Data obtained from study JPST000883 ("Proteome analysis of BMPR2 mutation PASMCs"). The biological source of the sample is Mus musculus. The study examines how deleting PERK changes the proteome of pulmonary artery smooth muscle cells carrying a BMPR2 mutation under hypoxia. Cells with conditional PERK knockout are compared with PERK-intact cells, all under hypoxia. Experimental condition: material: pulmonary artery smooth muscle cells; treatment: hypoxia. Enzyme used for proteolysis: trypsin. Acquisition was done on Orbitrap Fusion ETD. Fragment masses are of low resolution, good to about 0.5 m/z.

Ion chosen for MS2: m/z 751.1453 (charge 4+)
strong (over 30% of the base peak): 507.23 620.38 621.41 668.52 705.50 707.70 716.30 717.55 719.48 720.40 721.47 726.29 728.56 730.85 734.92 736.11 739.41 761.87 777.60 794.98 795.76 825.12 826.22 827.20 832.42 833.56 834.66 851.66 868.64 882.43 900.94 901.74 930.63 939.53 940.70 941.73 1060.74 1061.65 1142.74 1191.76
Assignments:
507.23 y5
620.38 y6 +I
719.48 y7 +V
939.53 y9 +GY
777.60 b16 2+
1060.74 b22 2+
1191.76 b24 2+ +YV
882.43 y8 or b18 2+
621.41 y6 isotope
720.40 y7 isotope
Candidate: TLTGTVIDSGDGVTHVIPVAEGYVIGSCIK
Reliability: 0.90
Mods: none
Calculated mass: 3000.5478 Da
Mass error: +1.4 ppm
Share of listed intensity explained: 28%
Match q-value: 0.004
Species: Mus musculus
Order not shown by the fragments: T1-V16, I17-E21, G26-K30